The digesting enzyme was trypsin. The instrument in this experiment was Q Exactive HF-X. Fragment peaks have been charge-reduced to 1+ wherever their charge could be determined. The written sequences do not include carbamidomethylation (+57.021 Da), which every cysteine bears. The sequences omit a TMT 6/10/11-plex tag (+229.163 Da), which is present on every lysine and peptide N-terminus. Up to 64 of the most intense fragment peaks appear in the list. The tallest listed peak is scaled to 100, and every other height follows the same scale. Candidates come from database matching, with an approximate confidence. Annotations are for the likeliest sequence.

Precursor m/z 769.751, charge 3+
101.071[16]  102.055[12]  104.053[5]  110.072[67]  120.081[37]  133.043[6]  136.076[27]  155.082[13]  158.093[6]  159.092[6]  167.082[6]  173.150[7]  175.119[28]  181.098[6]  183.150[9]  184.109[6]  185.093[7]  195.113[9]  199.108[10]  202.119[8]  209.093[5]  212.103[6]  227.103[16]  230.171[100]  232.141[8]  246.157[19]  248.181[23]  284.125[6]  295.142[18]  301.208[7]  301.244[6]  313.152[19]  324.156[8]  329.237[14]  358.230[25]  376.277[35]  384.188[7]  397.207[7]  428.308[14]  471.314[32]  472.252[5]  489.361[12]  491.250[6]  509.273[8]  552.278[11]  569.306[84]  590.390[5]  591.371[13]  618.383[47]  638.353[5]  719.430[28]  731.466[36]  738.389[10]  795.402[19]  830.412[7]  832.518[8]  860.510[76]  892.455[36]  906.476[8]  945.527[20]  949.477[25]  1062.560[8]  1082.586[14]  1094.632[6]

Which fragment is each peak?
  376.277 y1
  489.361 y2
  1094.632 y7
  329.237 b1
  428.308 b2
  591.371 b3
  719.430 b4
  945.527 b6
  1082.586 b7
  301.244 a1
  101.071 immonium Q
  102.055 immonium E
  104.053 immonium M
  110.072 immonium H
  120.081 immonium F
  136.076 immonium Y
  230.171 whole tag

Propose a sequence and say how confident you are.
VVYQPEHMSFEELLK
Reliability: 99%

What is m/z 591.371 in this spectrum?
It is b3 at m/z 591.371: the first 3 residues (VVY), charge 1+.

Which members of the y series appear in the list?
y1, y2 and y7.

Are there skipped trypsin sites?
Count: 0.